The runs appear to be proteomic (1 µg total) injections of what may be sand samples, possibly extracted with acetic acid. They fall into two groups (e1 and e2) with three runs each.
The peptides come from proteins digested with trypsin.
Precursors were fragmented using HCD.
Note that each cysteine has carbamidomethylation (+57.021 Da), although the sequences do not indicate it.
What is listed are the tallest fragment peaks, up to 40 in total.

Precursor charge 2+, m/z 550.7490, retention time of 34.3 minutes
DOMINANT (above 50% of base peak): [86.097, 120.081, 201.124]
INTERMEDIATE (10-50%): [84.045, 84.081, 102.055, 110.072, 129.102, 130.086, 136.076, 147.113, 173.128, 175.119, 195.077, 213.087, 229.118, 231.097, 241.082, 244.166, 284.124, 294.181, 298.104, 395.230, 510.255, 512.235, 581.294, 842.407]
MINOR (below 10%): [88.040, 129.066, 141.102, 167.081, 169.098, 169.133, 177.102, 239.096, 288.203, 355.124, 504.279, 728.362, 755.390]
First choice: EEGGFADTFK
Confidence: confident, 99%
Elemental formula: C49H69N11O18
Calculated monoisotopic mass: 1099.4822 Da
Precursor error: +1.1 ppm
Share of listed intensity explained: 50%
Bonds covered: 7 of 9
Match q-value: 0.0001
Order taken from the database: none
Annotated peaks: 147.11 = y(1) | 294.18 = y(2) | 395.23 = y(3) | 510.26 = y(4) | 581.29 = y(5) | 728.36 = y(6) | 842.41 = y(8) | 129.10 = y(1)-H2O | 130.09 = y(1)-NH3 | 241.08 = b(2)-H2O | 298.10 = b(3)-H2O | 355.12 = b(4)-H2O | 102.06 = a(1) | 231.10 = a(2) | 84.05 = imm. E-H2O | 84.08 = imm. K-NH3 | 88.04 = imm. D | 120.08 = imm. F